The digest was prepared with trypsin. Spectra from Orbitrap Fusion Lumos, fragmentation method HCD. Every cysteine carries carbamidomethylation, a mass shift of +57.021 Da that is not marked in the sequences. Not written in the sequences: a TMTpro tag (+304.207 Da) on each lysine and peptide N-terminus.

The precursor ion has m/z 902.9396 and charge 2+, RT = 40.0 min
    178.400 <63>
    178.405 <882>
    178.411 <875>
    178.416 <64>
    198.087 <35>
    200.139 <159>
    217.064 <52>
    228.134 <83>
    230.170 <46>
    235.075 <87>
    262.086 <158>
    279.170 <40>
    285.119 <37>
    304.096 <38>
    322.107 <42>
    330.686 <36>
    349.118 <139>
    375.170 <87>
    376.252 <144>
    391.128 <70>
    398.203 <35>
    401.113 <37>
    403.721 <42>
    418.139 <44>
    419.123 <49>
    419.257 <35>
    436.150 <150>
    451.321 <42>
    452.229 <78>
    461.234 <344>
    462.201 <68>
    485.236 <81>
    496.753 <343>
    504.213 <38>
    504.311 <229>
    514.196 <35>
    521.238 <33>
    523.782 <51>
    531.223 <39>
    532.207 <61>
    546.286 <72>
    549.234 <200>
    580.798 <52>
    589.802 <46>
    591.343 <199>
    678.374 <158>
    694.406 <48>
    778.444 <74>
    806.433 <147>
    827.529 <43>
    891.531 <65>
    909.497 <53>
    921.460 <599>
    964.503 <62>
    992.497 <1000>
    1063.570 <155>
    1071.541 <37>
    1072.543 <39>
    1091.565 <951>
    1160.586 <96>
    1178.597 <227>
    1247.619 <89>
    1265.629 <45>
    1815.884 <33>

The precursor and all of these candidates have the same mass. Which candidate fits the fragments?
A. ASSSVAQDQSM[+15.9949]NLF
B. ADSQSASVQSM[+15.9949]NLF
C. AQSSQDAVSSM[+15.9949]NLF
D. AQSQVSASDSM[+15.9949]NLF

AQSSQDAVSSM[+15.9949]NLF, choice C. Compare the matched b and y ions: 4 for A, 4 for B, 11 for C and 7 for D.

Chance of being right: 0.99
Marked peaks: internal NL-CO 200.14, internal SM[+15.9949]-H2O 217.06, internal NL 228.13, internal SM[+15.9949] 235.08, internal M[+15.9949]N 262.09, y2 279.17, internal SSM[+15.9949]-H2O 304.10, internal SSM[+15.9949] 322.11, internal SM[+15.9949]N 349.12, internal M[+15.9949]NL 375.17, b1 376.25, internal SSM[+15.9949]N 436.15, internal SM[+15.9949]NL 462.20, b2 504.31, b3 591.34, b4 678.37, b5 806.43, b6 921.46, a7 964.50, b7 992.50, a8 1063.57, b8 1091.57, b9-H2O 1160.59, b9 1178.60, b10-H2O 1247.62, b10 1265.63